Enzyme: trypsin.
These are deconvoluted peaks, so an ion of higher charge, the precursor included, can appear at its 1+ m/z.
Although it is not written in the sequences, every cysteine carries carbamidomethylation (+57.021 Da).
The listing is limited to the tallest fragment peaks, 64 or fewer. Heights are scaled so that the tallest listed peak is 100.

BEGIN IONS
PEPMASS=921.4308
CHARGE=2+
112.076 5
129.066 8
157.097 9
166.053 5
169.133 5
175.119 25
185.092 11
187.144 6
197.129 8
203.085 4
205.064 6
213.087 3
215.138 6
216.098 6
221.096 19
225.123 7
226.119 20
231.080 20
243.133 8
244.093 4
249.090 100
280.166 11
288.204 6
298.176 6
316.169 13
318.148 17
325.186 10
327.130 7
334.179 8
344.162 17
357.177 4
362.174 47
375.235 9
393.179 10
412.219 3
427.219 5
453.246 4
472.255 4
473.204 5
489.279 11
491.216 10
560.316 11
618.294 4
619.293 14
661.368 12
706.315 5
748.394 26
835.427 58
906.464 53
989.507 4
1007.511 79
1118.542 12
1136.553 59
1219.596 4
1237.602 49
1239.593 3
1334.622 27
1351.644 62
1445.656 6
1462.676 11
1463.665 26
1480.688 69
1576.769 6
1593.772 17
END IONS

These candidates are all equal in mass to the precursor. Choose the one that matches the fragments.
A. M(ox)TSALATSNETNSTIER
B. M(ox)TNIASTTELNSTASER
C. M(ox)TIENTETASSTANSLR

Answer: C (M(ox)TIENTETASSTANSLR). Count the b and y ions that match: 3 for A, 3 for B and 19 for C.

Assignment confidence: very high
Matched peaks: 249.090 is b(2), 1007.511 is y(10), 1480.688 is y(14), 1351.644 is y(13), 1136.553 is y(11), 835.427 is y(8), 906.464 is y(9), 1237.602 is y(12), 362.174 is b(3), 1334.622 is y(13)-17, 748.394 is y(7), 1463.665 is y(14)-17, 175.119 is y(1), 231.080 is b(2)-18, 221.096 is a(2), 344.162 is b(3)-18, 1593.772 is y(15), 661.368 is y(6), 1118.542 is y(11)-18, 560.316 is y(5), 489.279 is y(4), 1462.676 is y(14)-18, 185.092 is b(2)-64, 491.216 is b(4), 375.235 is y(3), 243.133 is int IE, 197.129 is int TI-18, 334.179 is a(3), 225.123 is int IE-18, 187.144 is int TI-28, 288.204 is y(2), 298.176 is b(3)-64, 216.098 is int NT, 215.138 is int TI, 706.315 is b(6), 427.219 is b(4)-64, 473.204 is b(4)-18, 1219.596 is y(12)-18, 244.093 is int EN, 357.177 is int IEN, 472.255 is y(4)-17, 989.507 is y(10)-18